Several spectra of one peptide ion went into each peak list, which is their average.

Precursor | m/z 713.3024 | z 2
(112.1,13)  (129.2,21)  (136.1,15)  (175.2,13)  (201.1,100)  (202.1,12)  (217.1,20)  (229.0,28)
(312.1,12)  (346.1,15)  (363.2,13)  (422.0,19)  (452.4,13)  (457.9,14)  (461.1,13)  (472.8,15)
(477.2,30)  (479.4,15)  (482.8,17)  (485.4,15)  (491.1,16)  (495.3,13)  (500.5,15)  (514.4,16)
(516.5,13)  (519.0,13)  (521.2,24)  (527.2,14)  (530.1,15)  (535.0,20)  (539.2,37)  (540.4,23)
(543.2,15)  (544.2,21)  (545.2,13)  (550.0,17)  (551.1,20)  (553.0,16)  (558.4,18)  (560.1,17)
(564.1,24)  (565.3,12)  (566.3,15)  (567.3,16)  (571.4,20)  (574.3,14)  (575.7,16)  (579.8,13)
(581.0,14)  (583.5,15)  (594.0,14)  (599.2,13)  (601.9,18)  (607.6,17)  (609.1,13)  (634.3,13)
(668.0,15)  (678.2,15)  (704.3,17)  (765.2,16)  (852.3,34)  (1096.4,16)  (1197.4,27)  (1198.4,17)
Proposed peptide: DITDESSNSNESK, 99%
Modifications: none | Matched intensity: 33% | Backbone bonds with an ion: 8 of 12 | Order not shown by the fragments: D1-I2, D4-E5, E11-K13
Interpreted peaks: a2 = 201.1; b2 = 229.0; b3-H2O = 312.1; y3-NH3 = 346.1; y3 = 363.2; y4 = 477.2; y5 = 564.1; b5 = 574.3; y11²⁺ = 599.2; y6 = 678.2; prec-H2O²⁺ = 704.3; y7 = 765.2; y8 = 852.3; y10 = 1096.4; y11 = 1197.4; y11 13C = 1198.4

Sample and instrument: organism=Zea mays. Fragmentation used: HCD. Fragment m/z values are accurate only to about 0.5.